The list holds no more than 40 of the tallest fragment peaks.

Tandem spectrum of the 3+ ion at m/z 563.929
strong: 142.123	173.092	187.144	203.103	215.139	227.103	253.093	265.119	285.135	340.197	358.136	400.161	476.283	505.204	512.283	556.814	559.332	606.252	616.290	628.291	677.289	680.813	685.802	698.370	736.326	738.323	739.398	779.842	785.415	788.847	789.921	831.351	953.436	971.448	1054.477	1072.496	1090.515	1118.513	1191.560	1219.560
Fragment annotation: a2 187.14; b2 215.14; y3 358.14; internal FHD 400.16; y4 505.20; y5 606.25; y11^2 616.29; y6 677.29; y12^2 680.81; y13^2 738.32; y14-H2O^2 779.84; y14^2 788.85
Candidates, best first:
1) ITDEERAPTATFHDS (prob. 99%)
Mods: none
Monoisotopic mass: 1688.7642 Da
Bond coverage: 8 of 14
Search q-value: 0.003
Taxon: Mus musculus
Residues whose order the peaks leave open: E5-T9, H13-S15

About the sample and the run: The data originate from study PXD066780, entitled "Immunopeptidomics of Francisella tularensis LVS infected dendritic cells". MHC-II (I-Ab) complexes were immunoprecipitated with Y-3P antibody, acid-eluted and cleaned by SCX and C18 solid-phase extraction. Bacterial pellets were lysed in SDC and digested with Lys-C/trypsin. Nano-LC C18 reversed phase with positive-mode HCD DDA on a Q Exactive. Take into account that no protease digestion was applied to these peptides. The spectra were recorded on Q Exactive.